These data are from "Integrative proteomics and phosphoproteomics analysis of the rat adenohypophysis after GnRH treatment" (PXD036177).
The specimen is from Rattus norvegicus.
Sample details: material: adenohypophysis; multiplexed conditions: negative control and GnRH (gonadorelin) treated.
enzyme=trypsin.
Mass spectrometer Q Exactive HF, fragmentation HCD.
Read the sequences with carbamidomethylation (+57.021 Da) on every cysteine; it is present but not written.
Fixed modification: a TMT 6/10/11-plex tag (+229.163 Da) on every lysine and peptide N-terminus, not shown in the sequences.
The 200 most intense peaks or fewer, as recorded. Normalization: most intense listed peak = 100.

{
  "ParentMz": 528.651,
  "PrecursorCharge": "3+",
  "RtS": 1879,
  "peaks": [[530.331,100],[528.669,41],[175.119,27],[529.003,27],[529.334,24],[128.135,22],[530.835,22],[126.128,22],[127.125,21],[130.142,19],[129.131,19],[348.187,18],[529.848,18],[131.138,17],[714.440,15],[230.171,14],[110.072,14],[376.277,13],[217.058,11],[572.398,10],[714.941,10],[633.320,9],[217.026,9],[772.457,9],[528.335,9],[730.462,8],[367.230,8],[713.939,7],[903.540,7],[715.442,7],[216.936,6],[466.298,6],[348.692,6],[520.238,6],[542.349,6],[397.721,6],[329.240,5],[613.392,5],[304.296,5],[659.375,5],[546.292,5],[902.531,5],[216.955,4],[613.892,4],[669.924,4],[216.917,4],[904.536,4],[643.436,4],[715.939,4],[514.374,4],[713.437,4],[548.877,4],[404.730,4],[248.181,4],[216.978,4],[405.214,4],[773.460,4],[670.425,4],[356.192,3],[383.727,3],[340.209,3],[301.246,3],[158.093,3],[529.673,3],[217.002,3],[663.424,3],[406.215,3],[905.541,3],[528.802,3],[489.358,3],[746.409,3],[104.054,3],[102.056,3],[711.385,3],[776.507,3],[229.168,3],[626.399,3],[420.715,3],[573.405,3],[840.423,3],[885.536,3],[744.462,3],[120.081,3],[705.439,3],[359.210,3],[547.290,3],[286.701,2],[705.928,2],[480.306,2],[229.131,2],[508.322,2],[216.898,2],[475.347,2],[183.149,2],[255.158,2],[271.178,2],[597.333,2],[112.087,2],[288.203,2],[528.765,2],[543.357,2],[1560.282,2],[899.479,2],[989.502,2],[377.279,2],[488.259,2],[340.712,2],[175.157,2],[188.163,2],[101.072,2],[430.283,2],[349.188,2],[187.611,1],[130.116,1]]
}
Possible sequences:
1. AAHADVFAPVK [near certain, 98%]
Formula: C68[13C]8H120N16[15N]2O18
Theoretical neutral mass: 1582.9237 Da
Explained intensity: 27%
Bonds covered: 7 of 10
Species: Rattus norvegicus
Neutral mass: 1582.931 Da
Peak annotations: 110.07 -> imm(H), 120.08 -> imm(F), 126.13 -> tag reporter, 127.13 -> tag reporter, 128.14 -> tag reporter, 129.13 -> tag reporter, 130.14 -> tag reporter, 131.14 -> tag reporter, 230.17 -> whole tag, 255.16 -> b3^2, 286.70 -> y3^2, 348.19 -> b5^2, 348.69 -> b5^2+i, 376.28 -> y1, 377.28 -> y1+i, 397.72 -> b6^2, 475.35 -> y2, 546.29 -> b9-18^2, 572.40 -> y3, 573.41 -> y3+i, 626.40 -> y4-17, 643.44 -> y4